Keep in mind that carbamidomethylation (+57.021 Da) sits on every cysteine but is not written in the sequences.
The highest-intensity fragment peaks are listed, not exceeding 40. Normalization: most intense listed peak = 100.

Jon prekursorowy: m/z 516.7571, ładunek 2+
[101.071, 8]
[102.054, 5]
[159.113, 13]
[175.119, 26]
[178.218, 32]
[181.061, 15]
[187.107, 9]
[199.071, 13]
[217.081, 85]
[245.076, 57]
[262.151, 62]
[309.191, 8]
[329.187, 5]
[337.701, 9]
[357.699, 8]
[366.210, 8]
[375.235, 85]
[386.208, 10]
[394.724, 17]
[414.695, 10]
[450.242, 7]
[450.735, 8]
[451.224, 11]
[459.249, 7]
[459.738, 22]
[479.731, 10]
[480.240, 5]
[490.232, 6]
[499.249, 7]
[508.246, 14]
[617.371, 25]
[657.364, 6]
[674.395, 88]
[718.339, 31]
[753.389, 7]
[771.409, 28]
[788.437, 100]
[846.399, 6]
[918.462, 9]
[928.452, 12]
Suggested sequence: DENGK(gg)ISR (99%)
Modified residues: a diglycine remnant of ubiquitin on K5 | Theoretical neutral mass: 1031.4996 Da | Backbone bonds with an ion: 7 of 7 | Protein's organism: Homo sapiens | Precursor neutral mass: 1031.500 Da | Specificity: one end was not made by the enzyme
Interpreted peaks: 102.054 = imm E, 175.119 = y1, 217.081 = a2, 245.076 = b2, 262.151 = y2, 309.191 = y4^2+, 329.187 = y5-17^2+, 337.701 = y5^2+, 375.235 = y3, 386.208 = y6-17^2+, 394.724 = y6^2+, 450.242 = y7-18^2+, 450.735 = y7-17^2+, 459.249 = y7^2+, 508.246 = precursor-17^2+, 617.371 = y4, 657.364 = y5-17, 674.395 = y5, 771.409 = y6-17, 788.437 = y6

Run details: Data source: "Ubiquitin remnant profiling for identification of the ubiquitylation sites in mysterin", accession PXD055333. The material is from Homo sapiens. Recorded for this sample: strain: HEK293T; material: cells; genotype: mysterin RING finger and ATPase mutant (H4014N/K2426A/K2775A) overexpression; extract: K-ε-GG ubiquitin remnant peptide enrichment. The protease here was trypsin. Spectra were recorded on Orbitrap Fusion Lumos using HCD fragmentation.